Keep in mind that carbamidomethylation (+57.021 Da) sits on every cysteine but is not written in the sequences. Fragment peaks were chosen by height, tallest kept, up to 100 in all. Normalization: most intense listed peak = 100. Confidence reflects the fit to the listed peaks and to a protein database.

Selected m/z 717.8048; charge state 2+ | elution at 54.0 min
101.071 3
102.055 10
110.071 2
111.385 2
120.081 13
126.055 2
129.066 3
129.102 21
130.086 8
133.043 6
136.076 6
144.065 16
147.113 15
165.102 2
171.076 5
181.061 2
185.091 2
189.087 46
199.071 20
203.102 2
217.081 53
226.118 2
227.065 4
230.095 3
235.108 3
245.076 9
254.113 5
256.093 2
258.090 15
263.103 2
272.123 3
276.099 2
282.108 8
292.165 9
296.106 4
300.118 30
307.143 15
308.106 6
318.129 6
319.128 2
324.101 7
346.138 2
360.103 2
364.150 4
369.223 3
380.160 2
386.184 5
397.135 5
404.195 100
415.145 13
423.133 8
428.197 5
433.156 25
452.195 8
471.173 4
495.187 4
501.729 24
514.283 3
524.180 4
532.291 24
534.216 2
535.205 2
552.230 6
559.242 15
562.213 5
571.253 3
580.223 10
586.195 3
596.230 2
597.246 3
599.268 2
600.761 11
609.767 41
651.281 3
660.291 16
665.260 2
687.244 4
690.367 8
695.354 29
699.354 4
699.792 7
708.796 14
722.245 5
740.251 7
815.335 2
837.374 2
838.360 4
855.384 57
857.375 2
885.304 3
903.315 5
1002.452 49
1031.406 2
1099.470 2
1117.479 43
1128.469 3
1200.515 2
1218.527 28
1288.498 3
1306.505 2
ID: DTTDFCYKPCK (99%)
Mods: only the fixed ones
Molecular formula: C61H91N15O21S2
Theoretical neutral mass: 1433.5955 Da
Mass error: -0.3 ppm
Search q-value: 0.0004
Precursor neutral mass: 1433.595 Da
Termini: one end was not made by the enzyme
Residues whose order the peaks leave open: none
Marked peaks:
* 147.113 = y1
* 307.143 = y2
* 404.195 = y3
* 532.291 = y4
* 695.354 = y5
* 855.384 = y6
* 428.197 = y6^2+
* 1002.452 = y7
* 501.729 = y7^2+
* 1117.479 = y8
* 559.242 = y8^2+
* 1218.527 = y9
* 609.767 = y9^2+
* 660.291 = y10^2+
* 217.081 = b2
* 318.129 = b3
* 433.156 = b4
* 580.223 = b5
* 740.251 = b6
* 903.315 = b7
* 1031.406 = b8
* 1128.469 = b9
* 1288.498 = b10
* 129.102 = y1-H2O
* 130.086 = y1-NH3
* 386.184 = y3-H2O
* 514.283 = y4-H2O
* 838.360 = y6-NH3
* 1099.470 = y8-H2O
* 1200.515 = y9-H2O
* 600.761 = y9-H2O^2+
* 651.281 = y10-H2O^2+
* 199.071 = b2-H2O
* 300.118 = b3-H2O
* 415.145 = b4-H2O
* 562.213 = b5-H2O
* 722.245 = b6-H2O
* 885.304 = b7-H2O
* 189.087 = a2
* 552.230 = a5
* 708.796 = precursor-H2O^2+
* 185.091 = int(TT-H2O)
* 203.102 = int(TT)
* 230.095 = int(PC-CO)
* 235.108 = int(DF-CO)
* 258.090 = int(PC)
* 263.103 = int(DF)
* 292.165 = int(YK)
* 296.106 = int(CY-CO)
* 308.106 = int(FC)
* 324.101 = int(CY)
* 346.138 = int(TDF-H2O)
* 364.150 = int(TDF)
* 423.133 = int(DFC)
* 452.195 = int(CYK)
* 524.180 = int(TDFC)
* 586.195 = int(DFCY)
* 120.081 = immonium F
* 133.043 = immonium C(cam)
* 136.076 = immonium Y

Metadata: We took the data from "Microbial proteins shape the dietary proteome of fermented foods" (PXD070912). Sample details: material: tempeh; extract: SDS lysate, S-Trap tryptic peptides. The peptides come from proteins digested with trypsin. Fragmentation: HCD; instrument: Orbitrap Exploris 480.